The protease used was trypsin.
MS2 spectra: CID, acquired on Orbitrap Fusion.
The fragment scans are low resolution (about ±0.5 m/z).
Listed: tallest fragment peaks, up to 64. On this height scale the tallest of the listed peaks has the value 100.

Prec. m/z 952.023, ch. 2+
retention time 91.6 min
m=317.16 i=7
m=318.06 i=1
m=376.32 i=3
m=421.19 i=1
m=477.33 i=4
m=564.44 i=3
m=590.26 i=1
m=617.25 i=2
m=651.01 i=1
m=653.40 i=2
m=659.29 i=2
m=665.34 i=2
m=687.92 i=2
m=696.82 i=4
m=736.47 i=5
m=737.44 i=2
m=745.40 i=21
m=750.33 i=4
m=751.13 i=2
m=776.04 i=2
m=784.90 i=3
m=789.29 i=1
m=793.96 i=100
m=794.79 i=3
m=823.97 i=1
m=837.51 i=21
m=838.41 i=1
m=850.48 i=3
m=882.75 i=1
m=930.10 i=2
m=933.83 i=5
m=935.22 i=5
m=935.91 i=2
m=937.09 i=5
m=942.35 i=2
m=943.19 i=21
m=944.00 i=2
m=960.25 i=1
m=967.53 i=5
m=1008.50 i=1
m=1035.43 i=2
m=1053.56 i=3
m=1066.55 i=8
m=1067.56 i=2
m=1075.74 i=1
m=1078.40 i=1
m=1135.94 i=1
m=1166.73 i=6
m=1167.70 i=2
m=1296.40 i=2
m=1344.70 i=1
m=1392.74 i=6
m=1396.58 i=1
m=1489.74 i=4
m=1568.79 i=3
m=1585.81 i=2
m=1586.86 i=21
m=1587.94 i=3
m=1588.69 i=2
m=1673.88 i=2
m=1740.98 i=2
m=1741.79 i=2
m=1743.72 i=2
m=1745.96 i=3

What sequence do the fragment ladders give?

With m/z 952.023 and charge 2+, the precursor has a neutral mass of 1902.031 Da.

y ions: C-terminus first, starting mass water plus a proton (19.018):
y1 376.32: +357.30 = K(+229.16)
y2 477.33: +101.01 = T
y3 564.44: +87.11 = S
y4 665.34: +100.90 = T
y5 736.47: +71.13 = A
y6 837.51: +101.04 = T
y8 1053.56: +216.05 = a gap that fits D + T, or E + S (order open)
y9 1166.73: +113.17 = L/I
y11 1392.74: +226.01 = a gap that fits E + P, or L/I + L/I (order open)
y12 1489.74: +97.00 = P
y13 1586.86: +97.12 = P
Delta mass, final y ion to intact peptide (MH+): 316.18 = S with the terminal +229.16

b ladder, read from the N-terminal end, beginning with a proton (1.007):
b1 317.16: +316.15 = S with the terminal +229.16
b? 737.44: +420.28 = a stretch that the mass alone does not identify
b? 850.48: +113.04 = L/I
b? 1066.55: +216.07 = a gap that fits D + T, or E + S (order open)

Partial sequence: (tmt)-SPP(226.01 Da)L(216.07 Da)TATSTK(tmt). Mass does not tell L from I, so L stands for either.

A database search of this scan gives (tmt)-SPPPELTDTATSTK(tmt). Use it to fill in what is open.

226.01 Da is PE, whose residues add up to 226.095.
216.07 Da is TD, whose residues add up to 216.075.
Total: 1902.035 Da calculated, 1902.031 Da from the precursor.

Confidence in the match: 99%
Peak labels: 793.96 (y13++), 745.40 (y12++), 837.51 (y6), 1586.86 (y13), 943.19 (prec-H2O++), 1066.55 (b8), 317.16 (b1), 1392.74 (y11), 1166.73 (y9), 736.47 (y5), 1489.74 (y12), 696.82 (y11++), 477.33 (y2), 784.90 (y13-H2O++), 1053.56 (y8), 376.32 (y1), 1587.94 (y13 isotope), 850.48 (b6), 1568.79 (y13-H2O), 564.44 (y3), 665.34 (y4), 687.92 (y11-H2O++), 737.44 (b5), 1067.56 (b8 isotope), 838.41 (y6 isotope)